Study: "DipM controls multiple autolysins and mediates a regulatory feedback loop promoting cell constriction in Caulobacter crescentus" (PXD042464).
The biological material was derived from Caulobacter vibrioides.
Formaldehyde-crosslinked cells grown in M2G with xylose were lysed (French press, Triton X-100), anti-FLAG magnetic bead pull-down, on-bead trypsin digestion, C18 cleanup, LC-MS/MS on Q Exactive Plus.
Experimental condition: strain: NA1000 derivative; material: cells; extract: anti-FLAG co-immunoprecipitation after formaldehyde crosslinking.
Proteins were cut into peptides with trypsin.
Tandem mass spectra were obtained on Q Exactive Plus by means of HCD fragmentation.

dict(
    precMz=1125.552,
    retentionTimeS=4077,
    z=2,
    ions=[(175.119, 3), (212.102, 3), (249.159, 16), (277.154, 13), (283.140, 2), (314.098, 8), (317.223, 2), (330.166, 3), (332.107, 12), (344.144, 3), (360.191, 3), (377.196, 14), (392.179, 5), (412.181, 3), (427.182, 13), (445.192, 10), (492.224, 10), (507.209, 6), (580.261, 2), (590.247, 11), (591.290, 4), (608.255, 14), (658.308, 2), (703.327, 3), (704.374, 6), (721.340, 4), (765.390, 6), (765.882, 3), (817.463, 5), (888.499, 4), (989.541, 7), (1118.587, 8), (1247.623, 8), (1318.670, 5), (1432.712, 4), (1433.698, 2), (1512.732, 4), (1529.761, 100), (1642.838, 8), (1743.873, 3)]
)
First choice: YIDDTLPNAEETALLVDMAR
Match confidence: very strong
Monoisotopic mass: 2249.0886 Da
Share of listed intensity explained: 93%
Bonds covered: 17 of 19
Protein: Soluble lytic murein transglycosylase SdpA (sdpA, A0A0H3C7P1)
Residues: 467-486
Neutral mass: 2249.089 Da
Order not fixed by the main ion series: Y1-I2, M18-A19
Explained peaks: y(1) = 175.119; int. PN = 212.102; a(2) = 249.159; b(2) = 277.154; int. PNA = 283.140; int. DDT-H2O = 314.098; int. DTL = 330.166; int. DDT = 332.107; int. IDD = 344.144; y(3) = 377.196; b(3) = 392.179; int. PNAE = 412.181; int. IDDT = 445.192; y(4) = 492.224; b(4) = 507.209; a(5) = 580.261; b(5)-H2O = 590.247; y(5) = 591.290; b(5) = 608.255; b(6)-H2O = 703.327; y(6) = 704.374; b(6) = 721.340; y(14)^2 = 765.390; y(7) = 817.463; y(8) = 888.499; y(9) = 989.541; y(10) = 1118.587; y(11) = 1247.623; y(12) = 1318.670; y(13) = 1432.712; y(14)-NH3 = 1512.732; y(14) = 1529.761; y(15) = 1642.838; y(16) = 1743.873